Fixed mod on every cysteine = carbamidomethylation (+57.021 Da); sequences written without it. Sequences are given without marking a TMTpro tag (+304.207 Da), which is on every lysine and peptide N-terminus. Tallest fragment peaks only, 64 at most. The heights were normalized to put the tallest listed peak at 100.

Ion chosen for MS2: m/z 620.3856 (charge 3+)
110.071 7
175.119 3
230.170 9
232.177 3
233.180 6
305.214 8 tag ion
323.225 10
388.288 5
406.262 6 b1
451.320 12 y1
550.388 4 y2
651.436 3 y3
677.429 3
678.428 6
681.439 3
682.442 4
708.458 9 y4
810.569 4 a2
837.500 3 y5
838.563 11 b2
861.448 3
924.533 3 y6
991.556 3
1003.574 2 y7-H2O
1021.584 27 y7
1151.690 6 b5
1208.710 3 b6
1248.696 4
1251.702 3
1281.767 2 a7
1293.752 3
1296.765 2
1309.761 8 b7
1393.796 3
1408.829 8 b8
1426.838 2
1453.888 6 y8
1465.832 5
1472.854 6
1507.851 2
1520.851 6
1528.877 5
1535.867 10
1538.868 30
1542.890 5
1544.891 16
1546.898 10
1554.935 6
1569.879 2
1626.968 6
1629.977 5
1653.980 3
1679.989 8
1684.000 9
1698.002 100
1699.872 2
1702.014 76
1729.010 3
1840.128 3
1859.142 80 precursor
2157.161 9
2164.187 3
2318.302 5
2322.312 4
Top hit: TKPSEGTVK
Estimated confidence: secure
Modifications: only the fixed ones | Chemical formula: C64[13C]21H146N14[15N]6O24 | Calculated monoisotopic mass: 1858.1345 Da | Matched intensity: 32% | Bond coverage: 8 of 8 | Protein: Replication factor C subunit 1 (Rfc1, A6JDF1) | Position in protein: 27-35 | Measured neutral mass: 1858.135 Da

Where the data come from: The sample was obtained from Rattus norvegicus. Sample conditions: material: hippocampus; time: aged (70 weeks old at start); tmt mix: ethanol gavage and water gavage rats; fraction: 10. The peptides come from proteins digested with trypsin. Source instrument: Q Exactive HF.